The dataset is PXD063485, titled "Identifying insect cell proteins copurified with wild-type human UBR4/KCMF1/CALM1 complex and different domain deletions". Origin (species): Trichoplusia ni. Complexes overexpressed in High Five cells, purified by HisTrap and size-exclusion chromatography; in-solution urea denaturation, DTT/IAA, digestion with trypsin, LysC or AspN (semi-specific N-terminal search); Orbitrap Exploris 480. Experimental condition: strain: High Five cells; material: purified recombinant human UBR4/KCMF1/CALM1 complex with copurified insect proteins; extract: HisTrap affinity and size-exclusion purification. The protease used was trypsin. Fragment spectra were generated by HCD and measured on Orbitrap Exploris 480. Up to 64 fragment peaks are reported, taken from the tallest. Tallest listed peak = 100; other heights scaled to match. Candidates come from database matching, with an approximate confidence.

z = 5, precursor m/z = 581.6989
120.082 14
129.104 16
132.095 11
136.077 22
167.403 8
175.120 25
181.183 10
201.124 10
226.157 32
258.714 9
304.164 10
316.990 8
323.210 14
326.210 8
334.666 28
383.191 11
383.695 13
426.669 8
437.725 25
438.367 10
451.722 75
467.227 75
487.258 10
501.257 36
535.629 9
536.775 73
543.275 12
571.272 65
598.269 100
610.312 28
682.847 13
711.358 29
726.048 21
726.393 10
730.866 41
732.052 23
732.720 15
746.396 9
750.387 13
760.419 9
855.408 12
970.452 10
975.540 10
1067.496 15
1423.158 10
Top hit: DRMPAPPHVAFPKPPKAPDGSLMYER
ID confidence: 99%
Backbone bonds with an ion: 15 of 25 | Organism: Trichoplusia ni | Residues whose order the peaks leave open: D1-A5, P12-K13, P14-A17, P18-D19, G20-S21
Matched peaks:
120.082 14 imm(F)
129.104 16 none
132.095 11 none
136.077 22 imm(Y)
167.403 8 none
175.120 25 y1
181.183 10 none
201.124 10 internal SL
226.157 32 internal PK
258.714 9 none
304.164 10 y2
316.990 8 none
323.210 14 internal PKP
326.210 8 none
334.666 28 b6(2+)
383.191 11 b7(2+)
383.695 13 none
426.669 8 none
437.725 25 none
438.367 10 none
451.722 75 b8(2+)
467.227 75 y3
487.258 10 none
501.257 36 b9(2+)
535.629 9 none
536.775 73 b10(2+)
543.275 12 a5
571.272 65 b5
598.269 100 y4
610.312 28 b11(2+)
682.847 13 none
711.358 29 y5
726.048 21 none
726.393 10 none
730.866 41 y13(2+)
732.052 23 b21(3+)
732.720 15 none
746.396 9 y20(3+)
750.387 13 none
760.419 9 none
855.408 12 y7
970.452 10 none
975.540 10 none
1067.496 15 y9
1423.158 10 none